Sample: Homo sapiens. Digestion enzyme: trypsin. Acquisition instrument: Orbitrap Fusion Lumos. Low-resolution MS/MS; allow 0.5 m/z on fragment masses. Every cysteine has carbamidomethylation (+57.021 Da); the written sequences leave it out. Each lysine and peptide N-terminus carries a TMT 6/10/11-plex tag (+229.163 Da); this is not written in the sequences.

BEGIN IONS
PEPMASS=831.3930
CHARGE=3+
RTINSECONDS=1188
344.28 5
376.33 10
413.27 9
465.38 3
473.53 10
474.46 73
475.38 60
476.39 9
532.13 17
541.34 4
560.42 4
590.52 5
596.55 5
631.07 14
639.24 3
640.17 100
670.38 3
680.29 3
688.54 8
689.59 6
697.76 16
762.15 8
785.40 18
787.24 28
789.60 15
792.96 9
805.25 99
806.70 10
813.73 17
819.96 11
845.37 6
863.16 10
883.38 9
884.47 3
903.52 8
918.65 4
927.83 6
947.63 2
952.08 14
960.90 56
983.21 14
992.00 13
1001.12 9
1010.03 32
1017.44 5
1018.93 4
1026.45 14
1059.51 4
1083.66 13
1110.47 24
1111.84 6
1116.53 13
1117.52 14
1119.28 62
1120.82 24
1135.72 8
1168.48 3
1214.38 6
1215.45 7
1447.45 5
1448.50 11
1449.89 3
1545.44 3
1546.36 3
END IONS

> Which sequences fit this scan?
NS[Phospho]QEDSEDSEDKDVK
Estimated confidence: confident, 99%
Could also be: none

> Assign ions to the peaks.
376.33 y1
590.52 y3
947.63 y4
474.46 y4++
532.13 y5++
596.55 y6++
640.17 y7++
697.76 y8++
762.15 y9++
805.25 y10++
863.16 y11++
927.83 y12++
344.28 b1
639.24 b3
883.38 b5
1214.38 b8
1545.44 b11
952.08 b12++
631.07 y7-H2O++
688.54 y8-H2O++
918.65 y12-H2O++
413.27 b2-H3PO4
670.38 b4-H3PO4
785.40 b5-H3PO4
1116.53 b8-H3PO4
1447.45 b11-H3PO4
960.90 b13-H3PO4++
884.47 b5 isotope
1546.36 b11 isotope